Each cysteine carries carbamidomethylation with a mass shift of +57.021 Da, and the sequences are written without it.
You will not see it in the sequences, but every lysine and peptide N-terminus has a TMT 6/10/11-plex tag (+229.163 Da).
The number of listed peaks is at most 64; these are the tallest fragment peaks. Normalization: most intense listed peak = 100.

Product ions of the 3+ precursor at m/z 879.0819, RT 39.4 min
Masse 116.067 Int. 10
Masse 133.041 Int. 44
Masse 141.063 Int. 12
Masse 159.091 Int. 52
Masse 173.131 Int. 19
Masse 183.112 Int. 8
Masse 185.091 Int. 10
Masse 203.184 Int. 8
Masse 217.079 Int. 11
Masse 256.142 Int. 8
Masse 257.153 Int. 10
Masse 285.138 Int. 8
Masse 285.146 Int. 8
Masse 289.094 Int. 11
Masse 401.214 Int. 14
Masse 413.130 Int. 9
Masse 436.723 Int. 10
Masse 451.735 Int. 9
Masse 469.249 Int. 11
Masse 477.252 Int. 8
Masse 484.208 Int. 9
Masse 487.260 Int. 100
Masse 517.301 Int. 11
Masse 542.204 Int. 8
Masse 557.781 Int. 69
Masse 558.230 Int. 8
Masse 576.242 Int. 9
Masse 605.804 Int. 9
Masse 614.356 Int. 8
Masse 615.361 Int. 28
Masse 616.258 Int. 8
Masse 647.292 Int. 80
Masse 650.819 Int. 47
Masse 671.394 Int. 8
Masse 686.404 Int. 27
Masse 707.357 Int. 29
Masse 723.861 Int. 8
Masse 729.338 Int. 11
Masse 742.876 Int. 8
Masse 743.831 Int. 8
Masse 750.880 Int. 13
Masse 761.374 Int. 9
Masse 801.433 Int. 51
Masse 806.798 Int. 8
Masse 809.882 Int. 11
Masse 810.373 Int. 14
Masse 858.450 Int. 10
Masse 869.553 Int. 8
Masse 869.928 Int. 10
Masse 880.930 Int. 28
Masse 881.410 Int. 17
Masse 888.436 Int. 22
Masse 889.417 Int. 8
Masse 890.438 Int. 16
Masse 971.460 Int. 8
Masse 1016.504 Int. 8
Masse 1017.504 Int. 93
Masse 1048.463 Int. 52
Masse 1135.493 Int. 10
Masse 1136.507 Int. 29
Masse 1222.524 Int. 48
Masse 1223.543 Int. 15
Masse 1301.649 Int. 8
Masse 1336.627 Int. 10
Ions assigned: 487.260 -> y5, 647.292 -> y6 +C, 888.436 -> y8 +QL, 1048.463 -> y9 +C, 1135.493 -> y10 +S, 1222.524 -> y11 +S, 809.882 -> y14²⁺ +PWL, 615.361 -> b4, 686.404 -> b5 +A, 801.433 -> b6 +D, 1017.504 -> b8 +TD, 469.249 -> y5-H2O, 217.079 -> internal-DT, 289.094 -> internal-CQ, 133.041 -> immonium C(cam), 159.091 -> immonium W
Proposed peptide: ATNVADTDPWLSSCQLCPAGSR (confidence 0.90)
Mods: only the fixed ones | Elemental formula: C107[13C]4H176N31[15N]O38S2 | Cleavages seen: 10 of 21 | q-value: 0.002 | Source protein: Tyrosine-protein kinase ephrin type A/B receptor-like domain-containing protein (HaLaN_07471, A0A699YP47) | Position in protein: 478-499 | Order not shown by the fragments: A1-V4, T7-D8, P9-L11, Q15-L16, P18-R22

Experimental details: EVs isolated from culture medium; proteins extracted with an exosome protein kit, reduced with DTT, alkylated with iodoacetamide, trypsin digested, C18 desalted, TMT labelled, HPLC fractionated, LC-MS/MS, MaxQuant. Sample conditions: organism: Haematococcus pluvialis; material: extracellular vesicles from culture medium; treatment: high light (350 µmol/m2/s) and sodium acetate (45 mM) stress; extract: exosome protein extraction kit, tryptic peptides; method: TMT labelling, HPLC fractionation, LC-MS/MS. Enzyme used for proteolysis: trypsin.